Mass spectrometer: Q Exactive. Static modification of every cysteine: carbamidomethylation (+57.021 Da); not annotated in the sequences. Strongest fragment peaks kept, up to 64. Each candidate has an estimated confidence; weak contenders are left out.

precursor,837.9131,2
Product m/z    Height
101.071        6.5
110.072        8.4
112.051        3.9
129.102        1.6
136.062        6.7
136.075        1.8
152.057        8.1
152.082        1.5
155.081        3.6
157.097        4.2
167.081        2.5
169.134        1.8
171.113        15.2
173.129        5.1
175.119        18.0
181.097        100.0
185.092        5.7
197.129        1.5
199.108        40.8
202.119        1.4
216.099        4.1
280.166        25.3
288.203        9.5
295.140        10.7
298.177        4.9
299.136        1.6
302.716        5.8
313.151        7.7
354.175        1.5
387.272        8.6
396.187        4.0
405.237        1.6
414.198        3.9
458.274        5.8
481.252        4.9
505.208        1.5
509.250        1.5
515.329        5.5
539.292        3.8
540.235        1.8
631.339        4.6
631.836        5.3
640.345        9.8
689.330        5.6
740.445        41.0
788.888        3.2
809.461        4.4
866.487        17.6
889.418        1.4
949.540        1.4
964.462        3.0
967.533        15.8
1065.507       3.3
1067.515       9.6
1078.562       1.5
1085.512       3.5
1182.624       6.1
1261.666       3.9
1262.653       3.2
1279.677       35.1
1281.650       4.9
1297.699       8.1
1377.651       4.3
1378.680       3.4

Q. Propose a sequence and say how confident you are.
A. PTVPSQTGS[+79.9663]PQQVIR
Confidence: almost certain, 99%

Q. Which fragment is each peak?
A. 175.119 (y1); 288.203 (y2); 387.272 (y3); 515.329 (y4); 740.445 (y6); 964.462 (y8); 1065.507 (y9); 1377.651 (y12); 689.330 (y12++); 199.108 (b2); 298.177 (b3); 809.461 (y7-H3PO4); 405.237 (y7-H3PO4++); 866.487 (y8-H3PO4); 967.533 (y9-H3PO4); 1182.624 (y11-H3PO4); 1279.677 (y12-H3PO4); 640.345 (y12-H3PO4++); 181.097 (b2-H2O); 280.166 (b3-H2O); 171.113 (a2); 157.097 (int(PS-CO)); 167.081 (int(PS-H2O)); 169.134 (int(VP-CO)); 185.092 (int(PS)); 197.129 (int(VP)); 216.099 (int(SQ)); 295.140 (int(PSQ-H2O)); 313.151 (int(PSQ)); 354.175 (int(PQQ)); 414.198 (int(PSQT)); 101.071 (imm Q)

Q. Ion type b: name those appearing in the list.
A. b2 and b3.

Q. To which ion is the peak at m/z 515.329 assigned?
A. m/z 515.329 is labelled y4, which refers to the last 4 residues (QVIR), charge 1+.

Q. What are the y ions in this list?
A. y1, y2, y3, y4, y6, y8, y9 and y12.

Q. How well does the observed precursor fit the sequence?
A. Theoretical m/z 837.9142; mass error -1.3 ppm.